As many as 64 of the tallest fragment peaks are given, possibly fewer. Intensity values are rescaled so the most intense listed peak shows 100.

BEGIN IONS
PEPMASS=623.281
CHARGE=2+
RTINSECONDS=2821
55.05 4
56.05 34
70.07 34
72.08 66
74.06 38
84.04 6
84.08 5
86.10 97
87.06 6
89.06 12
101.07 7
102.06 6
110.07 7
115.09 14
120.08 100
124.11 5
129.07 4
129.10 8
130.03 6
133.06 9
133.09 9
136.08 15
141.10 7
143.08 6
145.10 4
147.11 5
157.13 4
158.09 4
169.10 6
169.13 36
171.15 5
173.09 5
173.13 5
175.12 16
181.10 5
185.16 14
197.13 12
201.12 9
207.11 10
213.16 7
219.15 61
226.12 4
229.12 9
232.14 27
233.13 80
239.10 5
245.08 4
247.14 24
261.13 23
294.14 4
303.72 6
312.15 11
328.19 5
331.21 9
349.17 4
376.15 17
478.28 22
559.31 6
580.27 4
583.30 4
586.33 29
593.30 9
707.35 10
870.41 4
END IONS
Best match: M(ox)LDYNDFVGR [0.99]
Intensity explained: 61%
Protein: Large ribosomal subunit assembly factor BipA (bipA, A0A3F3H0F6)
Organism: Fructobacillus tropaeoli
Peptide ends: one end was not made by the enzyme
Residues the ladder does not order: M1-L2
Peak identities: 120.08 -> Imm-F, 86.10 -> Imm-L/I, 233.13 -> a2, 72.08 -> Imm-V, 219.15 -> int. FV-CO, 232.14 -> y2, 247.14 -> int. FV, 261.13 -> b2, 478.28 -> y4, 376.15 -> b3, 175.12 -> y1, 136.08 -> Imm-Y, 197.13 -> b2-CH4SO, 312.15 -> b3-CH4SO, 707.35 -> y6, 201.12 -> int. LD-CO, 593.30 -> y5, 229.12 -> int. LD, 331.21 -> y3, 87.06 -> Imm-N, 870.41 -> y7, 158.09 -> y1-NH3

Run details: The specimen is from Fructobacillus tropaeoli. Sample details: strain: CRL 2034; material: cell-free extract; medium: MRSf; time: 24 h growth; extract: size-exclusion chromatography selenium peak fraction, trypsin digest. The protein sample was treated with trypsin for digestion. Mass spectrometer: Q Exactive HF. Fragmentation method: HCD.